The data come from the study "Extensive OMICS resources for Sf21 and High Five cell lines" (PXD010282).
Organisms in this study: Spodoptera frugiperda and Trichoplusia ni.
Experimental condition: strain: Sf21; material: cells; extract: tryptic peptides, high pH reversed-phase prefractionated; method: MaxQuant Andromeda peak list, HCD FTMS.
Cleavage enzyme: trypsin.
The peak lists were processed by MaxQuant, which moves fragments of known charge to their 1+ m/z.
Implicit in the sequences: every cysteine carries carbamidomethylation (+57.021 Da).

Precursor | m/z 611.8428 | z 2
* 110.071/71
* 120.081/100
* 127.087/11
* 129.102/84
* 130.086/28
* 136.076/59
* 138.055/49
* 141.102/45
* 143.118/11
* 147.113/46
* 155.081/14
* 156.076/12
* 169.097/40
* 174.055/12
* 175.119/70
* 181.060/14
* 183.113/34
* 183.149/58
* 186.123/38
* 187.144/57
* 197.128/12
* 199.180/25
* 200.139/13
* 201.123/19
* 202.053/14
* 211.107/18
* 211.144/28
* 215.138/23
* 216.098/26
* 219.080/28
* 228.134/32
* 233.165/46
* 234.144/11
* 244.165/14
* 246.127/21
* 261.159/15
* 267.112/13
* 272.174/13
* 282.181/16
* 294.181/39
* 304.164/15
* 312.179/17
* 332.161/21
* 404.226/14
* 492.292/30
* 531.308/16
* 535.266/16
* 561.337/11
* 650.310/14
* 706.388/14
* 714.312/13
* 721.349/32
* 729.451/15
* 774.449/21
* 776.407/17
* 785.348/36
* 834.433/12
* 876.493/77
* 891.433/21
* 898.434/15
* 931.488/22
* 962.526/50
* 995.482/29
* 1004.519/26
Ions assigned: 175.119 y_1 +R, 561.337 y_5, 774.449 y_8 +GGV, 962.526 y_10 +ST, 261.159 b_2 +IF, 876.493 b_9, 233.165 a_2, 216.098 TGG internal, 120.081 Imm-F
Candidates, best first:
1. IFSTGGVTITAR: very likely
Modified residues: none | Elemental formula: C54H91N15O17 | Theoretical neutral mass: 1221.6717 Da | Error: -0.6 ppm